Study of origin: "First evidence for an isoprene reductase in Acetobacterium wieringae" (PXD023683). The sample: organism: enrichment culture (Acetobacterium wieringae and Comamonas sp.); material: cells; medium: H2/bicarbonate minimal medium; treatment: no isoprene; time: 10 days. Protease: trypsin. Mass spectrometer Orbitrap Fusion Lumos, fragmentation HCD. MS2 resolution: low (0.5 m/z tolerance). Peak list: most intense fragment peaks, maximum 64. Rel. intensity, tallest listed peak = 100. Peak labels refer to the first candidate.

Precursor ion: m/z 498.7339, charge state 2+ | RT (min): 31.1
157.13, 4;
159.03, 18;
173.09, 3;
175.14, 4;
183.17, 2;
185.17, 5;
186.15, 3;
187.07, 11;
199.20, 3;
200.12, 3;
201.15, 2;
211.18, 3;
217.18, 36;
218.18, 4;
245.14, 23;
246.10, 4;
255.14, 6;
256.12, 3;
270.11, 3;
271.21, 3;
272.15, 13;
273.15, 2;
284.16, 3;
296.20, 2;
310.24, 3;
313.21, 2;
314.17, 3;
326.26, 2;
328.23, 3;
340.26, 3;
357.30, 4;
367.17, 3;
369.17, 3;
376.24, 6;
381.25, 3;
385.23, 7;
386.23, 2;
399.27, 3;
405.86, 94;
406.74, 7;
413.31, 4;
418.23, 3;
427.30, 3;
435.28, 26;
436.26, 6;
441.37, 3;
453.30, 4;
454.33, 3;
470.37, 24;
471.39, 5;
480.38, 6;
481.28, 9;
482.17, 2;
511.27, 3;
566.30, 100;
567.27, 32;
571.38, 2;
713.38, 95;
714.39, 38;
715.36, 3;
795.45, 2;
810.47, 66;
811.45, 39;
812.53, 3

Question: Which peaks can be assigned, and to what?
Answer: y1-H2O = 157.13 | a2 = 159.03 | y1 = 175.14 | b2 = 187.07 | y2-NH3 = 255.14 | y2 = 272.15 | b3 = 284.16 | y6(2+) = 405.86 | b4-H2O = 413.31 | y3-NH3 = 418.23 | y3 = 435.28 | y3 iso1 = 436.26 | y7(2+) = 470.37 | y4 = 566.30 | y4 iso1 = 567.27 | y5 = 713.38 | y5 iso1 = 714.39 | y6 = 810.47 | y6 iso1 = 811.45

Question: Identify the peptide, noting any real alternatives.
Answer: GEPFMYPR
Match confidence: 99%

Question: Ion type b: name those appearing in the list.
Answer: b2 and b3.

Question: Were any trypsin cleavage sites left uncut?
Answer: Zero.

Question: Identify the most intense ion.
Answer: Peak at m/z 566.30, assigned y4: the last 4 residues (MYPR), charge 1+.

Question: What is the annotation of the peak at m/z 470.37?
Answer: At m/z 470.37: y7(2+), corresponding to the last 7 residues (EPFMYPR), charge 2+.